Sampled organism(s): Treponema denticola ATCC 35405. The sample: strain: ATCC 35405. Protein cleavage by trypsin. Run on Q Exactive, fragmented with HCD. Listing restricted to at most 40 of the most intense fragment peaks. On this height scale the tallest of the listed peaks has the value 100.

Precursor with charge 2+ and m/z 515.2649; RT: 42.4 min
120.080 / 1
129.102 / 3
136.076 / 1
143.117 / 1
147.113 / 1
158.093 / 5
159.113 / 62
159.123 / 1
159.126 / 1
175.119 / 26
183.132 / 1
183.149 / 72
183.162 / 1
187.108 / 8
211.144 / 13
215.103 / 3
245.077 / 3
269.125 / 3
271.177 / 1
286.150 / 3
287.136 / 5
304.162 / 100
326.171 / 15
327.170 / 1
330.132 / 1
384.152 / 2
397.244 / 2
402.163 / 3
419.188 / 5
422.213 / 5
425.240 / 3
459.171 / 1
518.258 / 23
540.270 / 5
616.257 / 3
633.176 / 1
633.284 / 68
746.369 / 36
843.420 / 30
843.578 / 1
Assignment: SVPIDVDER - 0.99
Modified residues: none; Calculated mass: 1028.5138 Da; Error: +1.4 ppm; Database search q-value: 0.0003; Protein's organism: Treponema denticola; Measured neutral mass: 1028.515 Da; Residues whose order the peaks leave open: S1-V2
Assigned peaks: 158.09 y1-NH3, 159.11 a2, 175.12 y1, 183.15 internal PI-CO, 187.11 b2, 211.14 internal PI, 215.10 internal DV, 245.08 internal DE, 286.15 y2-H2O, 287.14 y2-NH3, 304.16 y2, 326.17 internal PID, 330.13 internal DVD, 397.24 b4, 402.16 y3-NH3, 419.19 y3, 422.21 y7²⁺, 425.24 internal VPID, 459.17 internal DVDE, 518.26 y4, 540.27 internal PIDVD, 616.26 y5-NH3, 633.28 y5, 746.37 y6, 843.42 y7